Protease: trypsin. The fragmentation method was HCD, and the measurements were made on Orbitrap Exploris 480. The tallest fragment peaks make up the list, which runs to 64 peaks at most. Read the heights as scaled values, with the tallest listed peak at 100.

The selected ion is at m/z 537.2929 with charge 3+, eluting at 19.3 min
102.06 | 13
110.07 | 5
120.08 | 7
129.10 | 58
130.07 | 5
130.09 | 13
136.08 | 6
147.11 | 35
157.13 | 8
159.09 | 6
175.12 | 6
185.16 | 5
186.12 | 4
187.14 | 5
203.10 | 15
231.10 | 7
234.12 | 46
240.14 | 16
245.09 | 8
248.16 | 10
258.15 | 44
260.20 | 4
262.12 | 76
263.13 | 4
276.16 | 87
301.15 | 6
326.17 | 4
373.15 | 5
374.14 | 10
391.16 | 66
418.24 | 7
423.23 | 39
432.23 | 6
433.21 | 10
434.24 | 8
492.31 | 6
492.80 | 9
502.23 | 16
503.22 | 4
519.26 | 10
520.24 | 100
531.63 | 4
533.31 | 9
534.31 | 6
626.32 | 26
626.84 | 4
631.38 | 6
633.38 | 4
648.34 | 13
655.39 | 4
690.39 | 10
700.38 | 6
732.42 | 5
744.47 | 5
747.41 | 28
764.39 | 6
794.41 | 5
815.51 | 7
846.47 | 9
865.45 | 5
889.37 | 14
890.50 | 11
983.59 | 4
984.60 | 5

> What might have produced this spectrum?
  TEKYNKVVDVWTK (confidence 0.99)

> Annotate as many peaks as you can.
102.06 immonium E, 129.10 y1-H2O+, 130.09 y1-NH3+, 136.08 immonium Y, 147.11 y1+, 159.09 immonium W, 203.10 a2+, 231.10 b2+, 248.16 y2+, 423.23 b7-H2O++, 432.23 b7++, 434.24 y3+, 502.23 int DVWT, 533.31 y4+, 534.31 int KYNK, 648.34 y5+, 690.39 y11++, 747.41 y6+, 764.39 b6+, 846.47 y7+

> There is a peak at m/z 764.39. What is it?
Peak at m/z 764.39, assigned b6+: the first 6 residues (TEKYNK), charge 1+.

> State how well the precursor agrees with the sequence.
Calc. m/z 537.2910, error +3.5 ppm.

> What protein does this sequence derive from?
DNA-directed RNA polymerase subunit beta' (rpoC, Q727C6, Nitratidesulfovibrio vulgaris), residues 670 to 682.

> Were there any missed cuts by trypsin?
Missed after K3 and K6; count 2.